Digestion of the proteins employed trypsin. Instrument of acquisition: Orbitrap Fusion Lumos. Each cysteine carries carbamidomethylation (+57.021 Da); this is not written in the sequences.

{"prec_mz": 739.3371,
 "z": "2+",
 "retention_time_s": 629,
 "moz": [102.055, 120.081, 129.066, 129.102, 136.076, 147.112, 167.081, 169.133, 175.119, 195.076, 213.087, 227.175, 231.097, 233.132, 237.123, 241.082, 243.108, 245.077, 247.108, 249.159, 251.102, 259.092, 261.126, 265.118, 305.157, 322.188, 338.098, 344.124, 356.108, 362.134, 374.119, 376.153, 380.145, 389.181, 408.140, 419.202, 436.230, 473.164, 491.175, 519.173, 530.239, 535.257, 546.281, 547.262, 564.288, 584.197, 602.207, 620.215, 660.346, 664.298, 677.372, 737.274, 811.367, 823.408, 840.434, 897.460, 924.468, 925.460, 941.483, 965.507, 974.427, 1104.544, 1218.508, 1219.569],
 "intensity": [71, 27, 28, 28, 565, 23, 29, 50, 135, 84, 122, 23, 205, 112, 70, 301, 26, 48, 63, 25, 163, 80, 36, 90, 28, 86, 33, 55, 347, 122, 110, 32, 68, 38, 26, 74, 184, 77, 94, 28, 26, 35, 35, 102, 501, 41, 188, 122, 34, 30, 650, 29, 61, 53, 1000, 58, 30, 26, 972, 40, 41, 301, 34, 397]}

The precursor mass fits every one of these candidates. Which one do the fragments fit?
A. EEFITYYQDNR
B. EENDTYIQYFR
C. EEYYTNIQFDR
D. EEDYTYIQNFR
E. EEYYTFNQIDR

It is D, EEDYTYIQNFR.

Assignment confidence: strong
Explained peaks: y6 840.434, y7 941.483, y5 677.372, imm. Y 136.076, y4 564.288, y9 1219.569, b3-H2O 356.108, b2-H2O 241.082, y8 1104.544, a2 231.097, y3 436.230, y1 175.119, int. DYT-H2O 362.134, b5-H2O 620.215, b3 374.119, y4-NH3 547.262, int. YT 265.118, y2 322.188, b2 259.092, y3-NH3 419.202, a1 102.055, int. YT-CO 237.123, int. DYT 380.145, int. YT-H2O 247.108, y6-NH3 823.408, int. ED 245.077, y4-H2O 546.281, y5-NH3 660.346, b4-H2O 519.173, y2-NH3 305.157, imm. F 120.081, int. QN 243.108, int. EDY 408.140